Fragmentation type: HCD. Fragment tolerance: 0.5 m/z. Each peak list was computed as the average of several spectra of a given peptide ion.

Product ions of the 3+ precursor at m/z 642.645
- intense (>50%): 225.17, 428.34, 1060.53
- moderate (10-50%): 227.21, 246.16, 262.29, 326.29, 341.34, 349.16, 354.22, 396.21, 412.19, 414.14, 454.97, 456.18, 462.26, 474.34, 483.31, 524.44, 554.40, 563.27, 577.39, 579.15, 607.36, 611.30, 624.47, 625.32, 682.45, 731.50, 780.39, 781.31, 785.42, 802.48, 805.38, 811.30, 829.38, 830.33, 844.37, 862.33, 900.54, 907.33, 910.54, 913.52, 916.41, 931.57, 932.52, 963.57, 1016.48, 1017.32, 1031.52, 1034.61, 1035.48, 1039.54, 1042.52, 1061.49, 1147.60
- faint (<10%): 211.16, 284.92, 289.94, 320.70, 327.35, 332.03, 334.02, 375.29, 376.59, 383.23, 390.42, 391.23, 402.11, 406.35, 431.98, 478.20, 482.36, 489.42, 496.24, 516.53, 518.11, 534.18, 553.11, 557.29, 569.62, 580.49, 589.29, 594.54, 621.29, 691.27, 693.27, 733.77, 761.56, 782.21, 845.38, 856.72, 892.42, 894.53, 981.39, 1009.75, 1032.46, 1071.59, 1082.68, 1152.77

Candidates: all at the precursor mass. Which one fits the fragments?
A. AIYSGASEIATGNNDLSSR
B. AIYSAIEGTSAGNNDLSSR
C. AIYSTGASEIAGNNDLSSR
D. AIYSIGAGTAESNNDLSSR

A, which is AIYSGASEIATGNNDLSSR. Per candidate, the matched b and y ions number 16 for A, 9 for B, 8 for C and 10 for D.

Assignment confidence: 0.99
Fragment assignments: y2 (262.29), y3 (349.16), y8++ (431.98), y4 (462.26), b5-H2O (474.34), y10++ (518.11), b6 (563.27), y5 (577.39), y13++ (682.45), y6 (691.27), b8-H2O (761.56), y7 (805.38), y9 or b10 (963.57), y10 (1034.61), y10 13C (1035.48), y11 (1147.60)